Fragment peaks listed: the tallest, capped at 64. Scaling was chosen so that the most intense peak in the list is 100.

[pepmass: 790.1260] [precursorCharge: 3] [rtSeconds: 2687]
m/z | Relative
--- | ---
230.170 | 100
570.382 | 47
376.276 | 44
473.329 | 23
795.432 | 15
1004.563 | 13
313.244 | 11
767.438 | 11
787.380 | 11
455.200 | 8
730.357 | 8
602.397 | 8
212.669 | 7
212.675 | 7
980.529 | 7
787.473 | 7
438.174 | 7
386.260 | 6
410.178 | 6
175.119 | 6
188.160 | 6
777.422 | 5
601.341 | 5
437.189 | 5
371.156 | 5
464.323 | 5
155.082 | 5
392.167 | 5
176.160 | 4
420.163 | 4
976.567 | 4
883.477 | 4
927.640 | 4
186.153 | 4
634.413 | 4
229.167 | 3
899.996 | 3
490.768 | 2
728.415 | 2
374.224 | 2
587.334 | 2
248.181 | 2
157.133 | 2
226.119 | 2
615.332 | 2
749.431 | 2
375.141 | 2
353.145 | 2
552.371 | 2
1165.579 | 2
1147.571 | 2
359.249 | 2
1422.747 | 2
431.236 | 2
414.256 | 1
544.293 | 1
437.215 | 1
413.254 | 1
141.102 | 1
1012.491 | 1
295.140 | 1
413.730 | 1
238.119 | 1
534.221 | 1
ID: EGNHK[TMT6plex]PGTDYLK[TMT6plex]PPK[TMT6plex]
Probability correct: 99%
Theoretical neutral mass: 2367.3519 Da | Precursor mass error: +1.8 ppm | Share of listed intensity explained: 65% | Cleavages seen: 7 of 14 | Neutral mass: 2367.356 Da | Residues the ladder does not order: E1-H4, P6-D9, Y10-L11
Explained peaks: y1 = 376.276, y2 = 473.329, y3 = 570.382, y4 = 927.640, y4^2 = 464.323, y6^2 = 602.397, y10^2 = 787.473, b4 = 438.174, b5 = 795.432, b9 = 1165.579, b12^2 = 899.996, y1-NH3 = 359.249, y3-H2O = 552.371, b4-H2O = 420.163, b5-H2O = 777.422, b9-H2O = 1147.571, a4 = 410.178, a5 = 767.438, internal-PGTD = 371.156, internal-PGTDY = 534.221, internal-YLK[TMT6plex] = 634.413, tag ion = 230.170

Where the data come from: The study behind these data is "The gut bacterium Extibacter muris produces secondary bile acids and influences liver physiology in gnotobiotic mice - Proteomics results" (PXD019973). Origin (species): Mus musculus. Sample conditions: material: liver. Digestion: trypsin. Analysis was carried out on Q Exactive HF.